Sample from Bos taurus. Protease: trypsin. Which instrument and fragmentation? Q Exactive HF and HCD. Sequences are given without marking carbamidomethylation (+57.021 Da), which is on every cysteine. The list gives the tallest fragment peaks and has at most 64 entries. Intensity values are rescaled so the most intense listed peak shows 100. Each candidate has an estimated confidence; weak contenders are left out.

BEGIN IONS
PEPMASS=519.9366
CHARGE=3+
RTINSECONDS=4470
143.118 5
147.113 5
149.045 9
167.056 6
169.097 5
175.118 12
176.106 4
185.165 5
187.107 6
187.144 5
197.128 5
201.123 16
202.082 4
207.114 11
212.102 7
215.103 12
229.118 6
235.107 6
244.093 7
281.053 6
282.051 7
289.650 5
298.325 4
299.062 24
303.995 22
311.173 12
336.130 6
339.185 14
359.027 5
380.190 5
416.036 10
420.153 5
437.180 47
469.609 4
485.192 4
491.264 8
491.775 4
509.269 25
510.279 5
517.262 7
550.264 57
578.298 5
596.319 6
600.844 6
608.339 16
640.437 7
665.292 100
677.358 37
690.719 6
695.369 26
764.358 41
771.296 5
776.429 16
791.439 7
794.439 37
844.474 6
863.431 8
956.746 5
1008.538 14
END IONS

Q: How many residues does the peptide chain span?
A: A total of 14 residues.

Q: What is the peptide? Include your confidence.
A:
- VPTPNVSVVDLTCR(+0.98) | fairly high, 90%

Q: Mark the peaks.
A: {"int. VS-H2O": 169.097, "int. VS": 187.107, "b2": 197.128, "int. DL-CO": 201.123, "int. PN": 212.102, "int. VD": 215.103, "int. DL": 229.118, "int. PNV": 311.173, "y2": 336.130, "y3-NH3": 420.153, "y3": 437.180, "b5-H2O": 491.264, "b5": 509.269, "y4": 550.264, "b6": 608.339, "y5": 665.292, "b7-H2O": 677.358, "b7": 695.369, "y6": 764.358, "b8-H2O": 776.429, "b8": 794.439, "y7": 863.431, "b10": 1008.538}